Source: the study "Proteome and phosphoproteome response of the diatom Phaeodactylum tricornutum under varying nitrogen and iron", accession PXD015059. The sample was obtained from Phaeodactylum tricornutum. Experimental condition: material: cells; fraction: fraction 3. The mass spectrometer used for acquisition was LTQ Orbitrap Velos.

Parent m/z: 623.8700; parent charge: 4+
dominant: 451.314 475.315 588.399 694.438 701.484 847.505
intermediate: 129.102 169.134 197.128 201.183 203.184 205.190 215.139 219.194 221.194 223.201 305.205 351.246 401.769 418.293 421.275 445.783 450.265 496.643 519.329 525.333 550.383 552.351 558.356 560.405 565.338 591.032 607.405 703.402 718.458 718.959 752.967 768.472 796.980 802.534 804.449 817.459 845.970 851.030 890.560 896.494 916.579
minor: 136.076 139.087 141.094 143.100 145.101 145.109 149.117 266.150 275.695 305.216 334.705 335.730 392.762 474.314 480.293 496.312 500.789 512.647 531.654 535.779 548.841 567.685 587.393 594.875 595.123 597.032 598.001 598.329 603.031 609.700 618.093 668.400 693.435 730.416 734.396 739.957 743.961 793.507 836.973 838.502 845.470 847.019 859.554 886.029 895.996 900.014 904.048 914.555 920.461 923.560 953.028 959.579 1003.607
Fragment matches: 588.399 b3; 694.438 y4; 451.314 y1; 475.315 b2; 701.484 b4; 847.505 y12-98(2+); 796.980 y11-98(2+); 607.405 y3; 752.967 b10-98(2+); 896.494 y12(2+); 845.970 y11(2+); 418.293 b1; 890.560 y6; 169.134 internal-PV-28; 560.405 a3; 550.383 y2; 768.472 y10-98(2+); 802.534 b5; 851.030 b12-98(2+); 718.959 b9(2+) isotope; 445.783 y6(2+); 215.139 internal-LT; 817.459 y10(2+); 718.458 b9(2+); 916.579 b7; 197.128 internal-PV; 904.048 y13-98(2+); 598.329 y12(3+) isotope; 793.507 y5; 480.293 y7-98(2+); 305.216 cleaved tag; 900.014 b12(2+); 598.001 y12(3+); 739.957 y9-98(2+); 959.579 y7-98; 953.028 y13(2+); 836.973 y11-18(2+); 275.695 y2(2+); 859.554 b6; 1003.607 b8
Sequences that fit: {"(itraq8)-LGILTGGSK(itraq8)S(ph)PVSGVK(itraq8)": 0.98}
Modifications: an iTRAQ 8-plex tag on the N-terminus, an iTRAQ 8-plex tag on K9, phosphorylation on S10 and an iTRAQ 8-plex tag on K16
Formula: C87[13C]21H191N27[15N]3O33P
Monoisotopic mass: 2491.4543 Da
Mass error: -1.4 ppm
Share of listed intensity explained: 66%
Bond coverage: 15 of 15